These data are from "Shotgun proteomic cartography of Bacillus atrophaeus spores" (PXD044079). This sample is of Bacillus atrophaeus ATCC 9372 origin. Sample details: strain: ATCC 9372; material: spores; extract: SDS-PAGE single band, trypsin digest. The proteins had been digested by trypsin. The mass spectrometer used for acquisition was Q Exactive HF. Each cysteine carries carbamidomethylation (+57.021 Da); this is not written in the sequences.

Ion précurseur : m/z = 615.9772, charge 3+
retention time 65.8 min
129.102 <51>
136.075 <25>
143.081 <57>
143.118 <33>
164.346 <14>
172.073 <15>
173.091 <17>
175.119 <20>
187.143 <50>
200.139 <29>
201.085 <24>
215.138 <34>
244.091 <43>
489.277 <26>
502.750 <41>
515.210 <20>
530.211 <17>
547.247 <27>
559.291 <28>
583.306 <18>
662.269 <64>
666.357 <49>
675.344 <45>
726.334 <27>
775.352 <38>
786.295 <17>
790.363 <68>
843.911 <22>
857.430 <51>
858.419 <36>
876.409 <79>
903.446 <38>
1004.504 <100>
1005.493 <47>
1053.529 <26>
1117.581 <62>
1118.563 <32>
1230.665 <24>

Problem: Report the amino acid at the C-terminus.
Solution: Lysine (K).

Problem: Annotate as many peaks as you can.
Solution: y5 (675.344), y6 (790.363), y7 (903.446), y8 (1004.504), y8++ (502.750), y9 (1117.581), y9++ (559.291), y10 (1230.665), y11++ (666.357), b2 (143.081), b5 (515.210), y1-H2O (129.102), y14-NH3++ (843.911)

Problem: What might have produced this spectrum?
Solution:
  AAENETLLTLDDQERK - firm, 99%

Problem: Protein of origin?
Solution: Phenylalanine--tRNA ligase beta subunit (pheT, A0ABM5LZQ7), residues 290 to 305.

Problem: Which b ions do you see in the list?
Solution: b2 and b5.